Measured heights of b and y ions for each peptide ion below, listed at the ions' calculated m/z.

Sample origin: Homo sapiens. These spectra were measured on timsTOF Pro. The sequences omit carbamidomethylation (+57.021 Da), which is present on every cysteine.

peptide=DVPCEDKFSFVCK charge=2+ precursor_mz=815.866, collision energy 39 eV
1030.50|999 "y8"
787.38|746 "y6"
553.28|540 "y4"
307.14|464 "y2"
991.42|452 "b8"
406.21|441 "y3"
640.31|394 "y5"
1225.52|388 "b10"
1416.63|335 "y11"
915.48|282 "y7"
1324.59|253 "b11"
601.23|217 "b5"
1159.55|112 "y9"

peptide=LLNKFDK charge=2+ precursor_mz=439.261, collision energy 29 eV
651.35|999 "y5"
409.21|980 "y3"
262.14|904 "y2"
764.43|837 "y6"
537.30|390 "y4"

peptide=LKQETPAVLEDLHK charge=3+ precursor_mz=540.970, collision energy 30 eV
867.49|999 "b8"
1122.62|966 "y10"
377.71|934 "y6(2+)"
370.24|885 "b3"
690.36|723 "y12(2+)"
512.28|682 "y4"
768.43|666 "b7"
641.33|658 "y5"
1021.57|641 "y9"
754.41|609 "y6"
499.29|544 "b4"
511.29|544 "y9(2+)"
924.51|495 "y8"
853.48|487 "y7"
397.26|471 "y3"
626.33|471 "y11(2+)"
284.17|430 "y2"
600.34|341 "b5"

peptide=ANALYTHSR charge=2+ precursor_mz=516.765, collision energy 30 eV
500.26|999 "y4"
370.21|653 "b4"
776.40|592 "y6"
663.32|569 "y5"
847.44|447 "y7"

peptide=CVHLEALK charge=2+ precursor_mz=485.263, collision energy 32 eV
397.17|999 "b3"
460.28|723 "y4"
710.33|515 "b6"
710.42|462 "y6"
639.29|440 "b5"
510.25|425 "b4"
573.36|380 "y5"

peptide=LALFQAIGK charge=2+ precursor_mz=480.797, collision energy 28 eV
847.50|999 "y8"
776.47|539 "y7"
317.22|450 "y3"
663.38|354 "y6"
388.26|308 "y4"
644.38|184 "b6"
573.34|177 "b5"
516.31|145 "y5"

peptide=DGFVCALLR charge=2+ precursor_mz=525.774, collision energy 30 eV
731.42|999 "y6"
632.35|517 "y5"
419.19|474 "b4"
288.20|406 "y2"
472.32|368 "y4"
320.12|309 "b3"
878.49|284 "y7"
401.29|271 "y3"
763.34|165 "b7"
650.26|161 "b6"